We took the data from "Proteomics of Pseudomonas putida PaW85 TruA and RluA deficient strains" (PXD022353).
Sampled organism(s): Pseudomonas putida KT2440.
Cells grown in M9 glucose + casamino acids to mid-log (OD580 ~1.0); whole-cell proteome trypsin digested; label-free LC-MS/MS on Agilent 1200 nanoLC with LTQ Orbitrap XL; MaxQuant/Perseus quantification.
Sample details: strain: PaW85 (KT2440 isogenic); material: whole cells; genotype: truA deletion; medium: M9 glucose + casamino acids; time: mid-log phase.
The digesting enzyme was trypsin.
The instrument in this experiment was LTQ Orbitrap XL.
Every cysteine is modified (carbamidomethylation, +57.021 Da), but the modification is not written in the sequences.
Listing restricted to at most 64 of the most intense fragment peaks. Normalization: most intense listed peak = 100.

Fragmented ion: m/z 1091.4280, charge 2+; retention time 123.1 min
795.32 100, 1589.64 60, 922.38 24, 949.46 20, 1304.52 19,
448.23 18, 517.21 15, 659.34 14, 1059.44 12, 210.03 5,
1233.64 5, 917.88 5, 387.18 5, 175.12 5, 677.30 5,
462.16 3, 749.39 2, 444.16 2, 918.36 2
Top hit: SMEGGMPGMGGMHGGMGGDMAAR
Match confidence: good, 90%
Alternatives: none
Modified residues: none | Monoisotopic mass: 2180.8352 Da | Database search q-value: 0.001 | Species: Pseudomonas putida | Order taken from the database: S1-G5, P7-M9, G10-M12, G14-M16, G17-D19, M20-A22
Fragment ions:
175.12 y1
444.16 b5-H2O
448.23 y4
462.16 b5
677.30 y7
795.32 y17++
922.38 y10
1059.44 y11
1304.52 y14
1589.64 y17